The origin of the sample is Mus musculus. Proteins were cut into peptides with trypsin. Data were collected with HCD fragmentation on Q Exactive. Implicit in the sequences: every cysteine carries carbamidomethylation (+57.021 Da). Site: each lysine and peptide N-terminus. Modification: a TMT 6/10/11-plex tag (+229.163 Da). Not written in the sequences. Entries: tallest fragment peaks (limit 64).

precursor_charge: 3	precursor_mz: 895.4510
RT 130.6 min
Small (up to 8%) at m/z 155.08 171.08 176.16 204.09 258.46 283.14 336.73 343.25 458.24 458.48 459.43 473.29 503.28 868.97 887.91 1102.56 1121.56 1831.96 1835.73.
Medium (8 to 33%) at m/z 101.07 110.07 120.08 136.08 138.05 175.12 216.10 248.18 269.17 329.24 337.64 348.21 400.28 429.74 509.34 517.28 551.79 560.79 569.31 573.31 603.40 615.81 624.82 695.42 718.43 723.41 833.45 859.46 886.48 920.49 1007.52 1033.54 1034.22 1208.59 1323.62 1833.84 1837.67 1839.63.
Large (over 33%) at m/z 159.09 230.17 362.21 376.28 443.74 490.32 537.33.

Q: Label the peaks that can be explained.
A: 376.28 y1; 490.32 y2; 603.40 y3; 718.43 y4; 833.45 y5; 920.49 y6; 1007.52 y7; 1121.56 y8; 1208.59 y9; 1323.62 y10; 329.24 b1; 400.28 b2; 537.33 b3; 269.17 b3(2+); 723.41 b4; 362.21 b4(2+); 886.48 b5; 443.74 b5(2+); 1033.54 b6; 517.28 b6(2+); 560.79 b7(2+); 624.82 b8(2+); 473.29 y2-NH3; 1102.56 b7-H2O; 551.79 b7-H2O(2+); 615.81 b8-H2O(2+); 509.34 a3; 695.42 a4; 216.10 SQ internal; 101.07 immonium Q; 110.07 immonium H; 120.08 immonium F; 136.08 immonium Y; 159.09 immonium W; 230.17 whole tag

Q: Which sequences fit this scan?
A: VAHWYFSQLDSNSSDDINK 0.99